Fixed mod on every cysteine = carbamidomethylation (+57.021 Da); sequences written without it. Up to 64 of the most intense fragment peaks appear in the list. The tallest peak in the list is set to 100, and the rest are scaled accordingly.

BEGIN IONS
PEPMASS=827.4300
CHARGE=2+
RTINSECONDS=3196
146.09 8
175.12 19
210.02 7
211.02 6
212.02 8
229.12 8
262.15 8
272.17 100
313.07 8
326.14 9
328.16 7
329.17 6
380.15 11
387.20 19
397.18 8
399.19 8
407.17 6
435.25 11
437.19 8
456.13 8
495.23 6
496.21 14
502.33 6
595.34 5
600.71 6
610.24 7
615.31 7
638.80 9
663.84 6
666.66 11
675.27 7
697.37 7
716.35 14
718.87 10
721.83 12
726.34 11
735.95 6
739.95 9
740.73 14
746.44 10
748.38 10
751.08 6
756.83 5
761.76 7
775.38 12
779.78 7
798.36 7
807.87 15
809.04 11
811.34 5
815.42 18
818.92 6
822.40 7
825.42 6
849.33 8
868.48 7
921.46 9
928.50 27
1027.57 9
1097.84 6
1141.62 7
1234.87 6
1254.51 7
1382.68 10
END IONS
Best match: AAGQNANVIVTEVDPR
P(correct): 99%
Other possibilities: none close
Modifications: none; Molecular formula: C69H116N22O25; Monoisotopic mass: 1652.8482 Da; Precursor mass error: -1.7 ppm; Bonds covered: 10 of 15; From protein: Adenosylhomocysteinase (sam1, I3R100); Location: 234-249; Residues whose order the peaks leave open: A1-Q4, N5-A6, E12-V13
Explained peaks: 175.12 (y1+); 272.17 (y2+); 328.16 (b4+); 387.20 (y3+); 495.23 (b6-H2O+); 496.21 (b6-NH3+); 615.31 (y5+); 663.84 (y12++); 716.35 (y6+); 718.87 (y13-H2O++); 726.34 (b8+); 815.42 (y7+); 818.92 (parent-NH3++); 822.40 (b9-NH3+); 921.46 (b10-NH3+); 928.50 (y8+); 1027.57 (y9+); 1141.62 (y10+); 1382.68 (b14+)

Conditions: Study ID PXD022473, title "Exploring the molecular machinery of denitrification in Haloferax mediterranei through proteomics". The sample under study is from Haloferax mediterranei ATCC 33500. The peptides result from digestion with trypsin. The fragmentation method was CID.